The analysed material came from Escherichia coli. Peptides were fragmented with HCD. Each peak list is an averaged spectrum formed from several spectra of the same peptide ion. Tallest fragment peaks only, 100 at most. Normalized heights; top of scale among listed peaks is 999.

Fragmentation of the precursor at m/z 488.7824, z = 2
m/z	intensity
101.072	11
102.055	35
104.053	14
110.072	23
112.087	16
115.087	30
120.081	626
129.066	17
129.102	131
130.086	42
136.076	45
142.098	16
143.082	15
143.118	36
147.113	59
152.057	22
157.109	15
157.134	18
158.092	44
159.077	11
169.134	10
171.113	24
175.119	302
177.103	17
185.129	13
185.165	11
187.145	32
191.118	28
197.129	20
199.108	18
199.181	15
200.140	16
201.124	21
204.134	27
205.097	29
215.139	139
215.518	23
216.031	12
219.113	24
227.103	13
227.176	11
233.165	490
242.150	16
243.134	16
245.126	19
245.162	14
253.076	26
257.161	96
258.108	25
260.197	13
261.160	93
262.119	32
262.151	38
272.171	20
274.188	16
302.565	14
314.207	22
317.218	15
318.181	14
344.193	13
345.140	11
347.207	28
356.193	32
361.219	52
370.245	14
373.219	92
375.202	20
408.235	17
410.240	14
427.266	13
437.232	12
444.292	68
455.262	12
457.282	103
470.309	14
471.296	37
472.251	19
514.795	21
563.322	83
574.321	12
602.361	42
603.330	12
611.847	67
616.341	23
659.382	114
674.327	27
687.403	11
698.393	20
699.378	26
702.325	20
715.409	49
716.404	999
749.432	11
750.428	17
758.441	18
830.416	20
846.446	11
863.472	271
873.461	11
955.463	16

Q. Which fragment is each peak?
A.
y(1) 175.119
y(2) 262.151
y(3) 361.219
y(5) 602.361
y(6) 659.382
y(7) 716.404
y(8) 863.472
b(2) 261.160
b(3) 318.181
b(4) 375.202
b(6) 616.341
b(7) 715.409
y(1)-H2O 157.109
y(1)-NH3 158.092
y(2)-NH3 245.126
y(3)-NH3 344.193
y(4)-NH3 472.251
y(7)-NH3 699.378
y(8)-NH3 846.446
b(7)-NH3 698.393
a(2) 233.165
a(4) 347.207
internal GI-CO 143.118
internal GI 171.113
internal FG-CO 177.103
internal FG 205.097
internal IQ 242.150
internal FGG 262.119
internal GGIQ 356.193
immonium Q 101.072
immonium R-NH3 112.087
immonium F 120.081

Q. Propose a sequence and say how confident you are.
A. LFGGIQVSR, 0.99

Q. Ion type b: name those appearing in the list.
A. b2, b3, b4, b6 and b7.

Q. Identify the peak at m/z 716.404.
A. The annotation at m/z 716.404 is y(7), which stands for the last 7 residues (GGIQVSR), charge 1+.